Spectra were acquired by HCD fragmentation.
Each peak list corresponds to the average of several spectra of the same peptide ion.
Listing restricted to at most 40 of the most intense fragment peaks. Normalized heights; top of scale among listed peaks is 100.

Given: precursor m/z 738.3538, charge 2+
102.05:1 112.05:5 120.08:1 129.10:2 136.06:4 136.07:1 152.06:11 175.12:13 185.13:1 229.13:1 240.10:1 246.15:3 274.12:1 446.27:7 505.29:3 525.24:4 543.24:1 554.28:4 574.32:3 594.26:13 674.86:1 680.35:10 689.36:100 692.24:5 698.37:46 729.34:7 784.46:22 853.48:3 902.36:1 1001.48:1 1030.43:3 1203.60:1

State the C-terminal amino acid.
The residue is arginine (R).

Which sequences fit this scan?
Q[Gln->pyro-Glu]QERS[Phospho]PLQSLAR
Confidence in the match: secure, 99%

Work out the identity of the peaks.
- 102.05: immonium E
- 175.12: y1
- 185.13: int LA
- 229.13: y2-NH3
- 240.10: b2
- 246.15: y2
- 446.27: y4
- 505.29: y9-H3PO4++
- 525.24: b4
- 554.28: y9++
- 574.32: y5
- 594.26: b5-H3PO4
- 689.36: precursor-H3PO4++
- 692.24: b5
- 729.34: precursor-H2O++
- 784.46: y7
- 853.48: y8-H3PO4
- 902.36: b7
- 1030.43: b8
- 1203.60: b11-H3PO4

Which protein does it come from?
Tensin-1 (Tns1, E9Q0S6), residues 832 to 843.

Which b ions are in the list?
b2, b4, b5, b7 and b8.

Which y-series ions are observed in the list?
y1, y2, y4, y5, y7 and y9.